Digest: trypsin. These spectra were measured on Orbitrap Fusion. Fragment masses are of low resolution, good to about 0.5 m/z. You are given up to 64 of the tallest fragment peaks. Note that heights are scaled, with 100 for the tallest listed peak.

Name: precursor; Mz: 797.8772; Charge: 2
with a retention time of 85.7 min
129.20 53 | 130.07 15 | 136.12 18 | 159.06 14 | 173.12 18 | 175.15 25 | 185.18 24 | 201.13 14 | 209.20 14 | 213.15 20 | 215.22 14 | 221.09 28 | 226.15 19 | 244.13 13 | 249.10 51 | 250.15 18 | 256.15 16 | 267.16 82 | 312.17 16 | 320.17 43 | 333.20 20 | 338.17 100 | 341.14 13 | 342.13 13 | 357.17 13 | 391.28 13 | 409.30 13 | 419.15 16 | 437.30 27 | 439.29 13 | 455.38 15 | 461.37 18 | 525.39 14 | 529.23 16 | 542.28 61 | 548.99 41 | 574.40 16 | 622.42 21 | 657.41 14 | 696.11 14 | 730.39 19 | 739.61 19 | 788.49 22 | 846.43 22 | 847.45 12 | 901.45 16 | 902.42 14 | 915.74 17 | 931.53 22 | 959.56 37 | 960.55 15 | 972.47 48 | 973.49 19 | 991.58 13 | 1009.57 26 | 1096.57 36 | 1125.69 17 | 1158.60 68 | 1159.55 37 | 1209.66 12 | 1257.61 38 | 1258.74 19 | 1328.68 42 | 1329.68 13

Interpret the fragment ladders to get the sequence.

Precursor neutral mass is 1593.740 Da (m/z 797.8772, charge state 2+).

y ions: C-terminus first, starting mass water plus a proton (19.018):
y1 175.15: +156.13 = R
y(n) 542.28: +367.13 = an unresolved gap
y(n) 657.41: +115.13 = D
y(n) 788.49: +131.08 = M
y(n) 901.45: +112.96 = L/I
y(n) 972.47: +71.02 = A
y(n) 1158.60: +186.13 = W
y(n) 1257.61: +99.01 = V
y(n) 1328.68: +71.07 = A
From the last y ion to the whole peptide (MH+): 266.07 = a gap that fits E + H (order open)

b fragments, read from the N-terminus, starting with one proton (1.007):
b2 267.16: +266.15 = a gap that fits E + H (order open)
b3 338.17: +71.01 = A
b4 437.30: +99.13 = V

Reading, N- to C-terminus: (266.15 Da)AVWALMD(367.13 Da)R (unresolved stretches are given as masses). L = Leu or Ile.

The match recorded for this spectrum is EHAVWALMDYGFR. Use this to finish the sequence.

Gap 266.15 -> EH (266.102)
Gap 367.13 -> YGF (367.153)
Its calculated mass is 1593.740 Da, and the precursor gives 1593.740.

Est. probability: 99%
Peaks accounted for: b(3) at 338.17, b(2) at 267.16, y(9) at 1158.60, y(4) at 542.28, b(2)-18 at 249.10, y(8) at 972.47, b(3)-18 at 320.17, y(11) at 1328.68, y(10) at 1257.61, y(9) iso1 at 1159.55, b(4) at 437.30, y(1) at 175.15, y(6) at 788.49, y(8) iso1 at 973.49, y(10) iso1 at 1258.74, Y immonium at 136.12, b(4)-18 at 419.15, y(7) at 901.45, W immonium at 159.06, y(5) at 657.41, y(11) iso1 at 1329.68, a(4) at 409.30